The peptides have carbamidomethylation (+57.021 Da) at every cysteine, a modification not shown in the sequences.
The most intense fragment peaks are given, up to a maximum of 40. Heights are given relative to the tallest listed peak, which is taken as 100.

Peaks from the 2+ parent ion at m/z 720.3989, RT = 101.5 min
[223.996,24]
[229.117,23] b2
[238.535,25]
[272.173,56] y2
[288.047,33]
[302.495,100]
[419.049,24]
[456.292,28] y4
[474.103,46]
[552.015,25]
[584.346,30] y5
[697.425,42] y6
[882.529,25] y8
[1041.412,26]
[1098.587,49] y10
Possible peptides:
1) LDLSENAIQAIPR (99%)
Modified residues: none
Elemental formula: C62H106N18O21
Calculated monoisotopic mass: 1438.7780 Da
Bond coverage: 7 of 12
Observed mass: 1438.783 Da
Order taken from the database: L1-D2, S4-E5, N6-A7, A10-I11, P12-R13

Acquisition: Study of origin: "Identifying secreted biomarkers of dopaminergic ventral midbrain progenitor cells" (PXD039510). The sample was prepared from Homo sapiens. Sample conditions: method: label-free LC-MS/MS, Q Exactive HF-X. Protein cleavage by trypsin. Fragmentation | HCD.